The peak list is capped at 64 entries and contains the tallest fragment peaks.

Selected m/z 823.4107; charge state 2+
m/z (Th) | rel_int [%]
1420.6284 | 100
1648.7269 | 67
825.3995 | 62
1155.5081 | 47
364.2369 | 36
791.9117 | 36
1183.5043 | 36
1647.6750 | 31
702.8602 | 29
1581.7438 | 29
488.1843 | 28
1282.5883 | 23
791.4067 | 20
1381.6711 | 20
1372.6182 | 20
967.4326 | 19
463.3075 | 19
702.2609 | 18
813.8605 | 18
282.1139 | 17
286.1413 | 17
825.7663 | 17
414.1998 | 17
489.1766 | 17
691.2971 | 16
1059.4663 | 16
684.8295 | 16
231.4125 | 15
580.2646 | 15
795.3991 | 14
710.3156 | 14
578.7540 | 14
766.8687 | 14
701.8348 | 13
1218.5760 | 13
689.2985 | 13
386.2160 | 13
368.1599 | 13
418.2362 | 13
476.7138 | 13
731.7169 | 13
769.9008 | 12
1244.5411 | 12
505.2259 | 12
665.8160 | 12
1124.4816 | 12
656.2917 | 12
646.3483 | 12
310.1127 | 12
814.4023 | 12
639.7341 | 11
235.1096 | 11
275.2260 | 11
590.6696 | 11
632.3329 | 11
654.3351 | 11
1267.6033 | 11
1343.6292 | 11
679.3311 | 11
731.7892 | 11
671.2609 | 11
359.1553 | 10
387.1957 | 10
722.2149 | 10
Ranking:
* LLHVSEC[+71.0371]M[+15.9949]GTVDVR (0.99)
Formula: C68H116N20O23S2
Calculated mass: 1644.7964 Da
Mass error: +6.4 ppm
Explained intensity: 22%
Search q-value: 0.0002
Protein's organism: Homo sapiens
Neutral mass: 1644.807 Da
Residues whose order the peaks leave open: S5-E6, C7-M8, G9-D12, V13-R14
Peak annotations: b3 (364.24), b4 (463.31), y6 (646.35), y12^2+ (710.32), y13^2+ (766.87), precursor-64^2+ (791.41), precursor-64^2+ M+1 (791.91), precursor-18^2+ (814.40), y8 (967.43), y10 (1183.50), y11-64 (1218.58), y11 (1282.59), b12 (1372.62)

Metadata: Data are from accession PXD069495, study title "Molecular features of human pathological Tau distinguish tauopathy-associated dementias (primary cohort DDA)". organism=Homo sapiens. Conditions of this sample: material: cerebral cortex; clinical group: chronic traumatic encephalopathy; extract: sarkosyl-insoluble fraction. Enzymatic digestion was performed using trypsin. Acquisition instrument: timsTOF Pro.